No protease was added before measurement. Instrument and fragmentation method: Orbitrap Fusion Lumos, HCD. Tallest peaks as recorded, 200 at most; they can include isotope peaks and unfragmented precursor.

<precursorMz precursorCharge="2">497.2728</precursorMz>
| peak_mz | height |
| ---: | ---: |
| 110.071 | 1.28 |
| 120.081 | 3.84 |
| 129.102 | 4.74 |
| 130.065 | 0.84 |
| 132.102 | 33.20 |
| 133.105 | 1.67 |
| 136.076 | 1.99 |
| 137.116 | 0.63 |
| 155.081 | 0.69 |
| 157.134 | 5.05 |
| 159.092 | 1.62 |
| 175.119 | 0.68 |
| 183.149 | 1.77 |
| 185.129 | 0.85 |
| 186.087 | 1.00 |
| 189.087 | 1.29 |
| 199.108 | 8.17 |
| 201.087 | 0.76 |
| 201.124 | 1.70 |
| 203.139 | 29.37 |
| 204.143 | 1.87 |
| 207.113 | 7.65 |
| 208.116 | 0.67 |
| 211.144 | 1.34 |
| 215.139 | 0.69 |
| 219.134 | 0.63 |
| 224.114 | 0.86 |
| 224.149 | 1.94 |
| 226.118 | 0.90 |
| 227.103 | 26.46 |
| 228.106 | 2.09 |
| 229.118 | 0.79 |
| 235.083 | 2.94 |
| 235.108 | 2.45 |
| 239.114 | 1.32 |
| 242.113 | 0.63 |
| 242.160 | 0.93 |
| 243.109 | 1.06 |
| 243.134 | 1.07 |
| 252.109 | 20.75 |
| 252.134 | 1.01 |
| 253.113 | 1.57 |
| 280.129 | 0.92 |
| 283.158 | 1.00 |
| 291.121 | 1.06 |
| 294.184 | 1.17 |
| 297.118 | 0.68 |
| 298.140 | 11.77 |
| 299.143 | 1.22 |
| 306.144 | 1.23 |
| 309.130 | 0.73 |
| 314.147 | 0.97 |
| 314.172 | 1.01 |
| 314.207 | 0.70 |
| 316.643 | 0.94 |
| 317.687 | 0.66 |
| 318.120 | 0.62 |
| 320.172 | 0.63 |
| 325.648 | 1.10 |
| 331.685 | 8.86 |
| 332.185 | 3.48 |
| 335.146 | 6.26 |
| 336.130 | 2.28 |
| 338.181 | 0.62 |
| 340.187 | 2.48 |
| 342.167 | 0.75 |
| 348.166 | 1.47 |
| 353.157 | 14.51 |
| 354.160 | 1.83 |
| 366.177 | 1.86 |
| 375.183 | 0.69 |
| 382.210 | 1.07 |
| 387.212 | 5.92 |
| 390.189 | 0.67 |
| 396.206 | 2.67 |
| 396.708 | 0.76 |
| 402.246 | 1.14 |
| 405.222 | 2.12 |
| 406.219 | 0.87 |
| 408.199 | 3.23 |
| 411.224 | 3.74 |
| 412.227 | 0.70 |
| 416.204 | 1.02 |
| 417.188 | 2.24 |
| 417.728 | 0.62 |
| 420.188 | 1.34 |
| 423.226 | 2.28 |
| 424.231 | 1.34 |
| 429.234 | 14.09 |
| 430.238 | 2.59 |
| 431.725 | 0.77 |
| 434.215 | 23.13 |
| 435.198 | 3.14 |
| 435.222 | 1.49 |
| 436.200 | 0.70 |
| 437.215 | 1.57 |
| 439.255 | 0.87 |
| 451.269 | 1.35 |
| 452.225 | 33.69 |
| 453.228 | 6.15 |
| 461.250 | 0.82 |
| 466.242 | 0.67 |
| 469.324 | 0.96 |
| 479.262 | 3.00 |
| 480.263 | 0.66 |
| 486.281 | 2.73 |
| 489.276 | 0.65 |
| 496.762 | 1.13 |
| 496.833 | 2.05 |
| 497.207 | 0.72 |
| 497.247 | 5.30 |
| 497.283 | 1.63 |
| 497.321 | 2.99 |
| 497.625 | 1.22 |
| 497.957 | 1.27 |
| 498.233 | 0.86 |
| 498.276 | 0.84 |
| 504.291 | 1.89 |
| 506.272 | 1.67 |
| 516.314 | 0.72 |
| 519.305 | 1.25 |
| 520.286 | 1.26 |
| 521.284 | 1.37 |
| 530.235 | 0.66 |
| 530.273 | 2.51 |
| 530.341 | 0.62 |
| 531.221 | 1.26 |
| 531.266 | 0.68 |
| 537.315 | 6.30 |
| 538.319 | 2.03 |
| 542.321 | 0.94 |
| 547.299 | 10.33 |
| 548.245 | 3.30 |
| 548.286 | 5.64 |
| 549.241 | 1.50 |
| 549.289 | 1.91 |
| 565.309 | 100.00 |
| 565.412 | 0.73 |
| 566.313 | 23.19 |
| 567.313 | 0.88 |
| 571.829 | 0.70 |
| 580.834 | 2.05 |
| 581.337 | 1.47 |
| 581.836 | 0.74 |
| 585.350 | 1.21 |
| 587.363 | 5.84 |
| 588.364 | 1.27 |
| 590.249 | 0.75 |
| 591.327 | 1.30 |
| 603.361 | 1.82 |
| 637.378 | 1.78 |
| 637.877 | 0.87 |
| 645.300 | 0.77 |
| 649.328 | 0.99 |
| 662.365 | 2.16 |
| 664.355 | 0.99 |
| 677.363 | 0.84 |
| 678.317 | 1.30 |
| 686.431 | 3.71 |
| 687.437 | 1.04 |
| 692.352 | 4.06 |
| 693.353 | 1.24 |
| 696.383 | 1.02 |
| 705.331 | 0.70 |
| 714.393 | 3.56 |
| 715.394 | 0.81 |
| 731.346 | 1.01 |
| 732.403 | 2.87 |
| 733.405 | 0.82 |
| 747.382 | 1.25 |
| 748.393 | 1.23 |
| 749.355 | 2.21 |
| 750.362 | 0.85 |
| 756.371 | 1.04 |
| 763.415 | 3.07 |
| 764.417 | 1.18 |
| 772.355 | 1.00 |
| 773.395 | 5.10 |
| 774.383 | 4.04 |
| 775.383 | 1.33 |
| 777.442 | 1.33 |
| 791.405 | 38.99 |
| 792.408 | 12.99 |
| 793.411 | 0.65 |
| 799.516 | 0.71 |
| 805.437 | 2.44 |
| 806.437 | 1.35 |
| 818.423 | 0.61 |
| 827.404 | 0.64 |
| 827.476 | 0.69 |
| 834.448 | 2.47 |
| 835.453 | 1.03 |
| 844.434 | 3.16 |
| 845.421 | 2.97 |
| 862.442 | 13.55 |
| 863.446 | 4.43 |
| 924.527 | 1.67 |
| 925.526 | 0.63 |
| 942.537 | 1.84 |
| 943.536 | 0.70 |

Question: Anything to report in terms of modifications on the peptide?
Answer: No reportable modification.

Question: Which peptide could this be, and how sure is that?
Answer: NHTVLPEAL
Confidence in the match: high, 99%
Runners-up: none found

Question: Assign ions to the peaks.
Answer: immonium H (110.071), y1 (132.102), y1 iso1 (133.105), int. LP-CO (183.149), y2-H2O (185.129), int. PE-CO (199.108), int. EA (201.087), int. TV (201.124), y2 (203.139), y2 iso1 (204.143), int. LP (211.144), a2 (224.114), int. PE (227.103), int. PE iso1 (228.106), b2-NH3 (235.083), int. HT (239.114), b2 (252.109), b2 iso1 (253.113), int. PEA-H2O (280.129), b5++ (283.158), int. PEA (298.140), int. PEA iso1 (299.143), y3-H2O (314.172), int. TVL (314.207), int. HTV-H2O (320.172), b6++ (331.685), b6++ iso1 (332.185), b3-H2O (335.146), b3-NH3 (336.130), int. HTV (338.181), int. LPE (340.187), b3 (353.157), b3 iso1 (354.160), b7++ (396.206), b7++ iso1 (396.708), y4-H2O (411.224), y4-H2O iso1 (412.227), a4 (424.231), y4 (429.234), y4 iso1 (430.238), b8++ (431.725), b4-H2O (434.215), b4-NH3 (435.198), b4-H2O iso1 (435.222), b4-NH3 iso1 (436.200), int. VLPE (439.255), int. HTVL (451.269), b4 (452.225), b4 iso1 (453.228), a5 (537.315), a5 iso1 (538.319), y5 (542.321), b5-H2O (547.299), b5-NH3 (548.286), b5-NH3 iso1 (549.289), b5 (565.309), b5 iso1 (566.313), b5 iso2 (567.313), b6 (662.365), a7 (763.415), a7 iso1 (764.417), b7-H2O (773.395), b7-NH3 (774.383), b7-NH3 iso1 (775.383), b7 (791.405), b7 iso1 (792.408), b7 iso2 (793.411), a8 (834.448), a8 iso1 (835.453), b8-H2O (844.434), b8-NH3 (845.421), b8 (862.442), b8 iso1 (863.446)
Likely interfering peptide: RTFTWLVGKINR/3 at m/z 497.62, with y1 (175.119), y3 (402.246), b3 (405.222), b4 (506.272), y4 (530.341), y5 (587.363), y6 (686.431), b5 (692.352), y7 (799.516), b6 (805.437)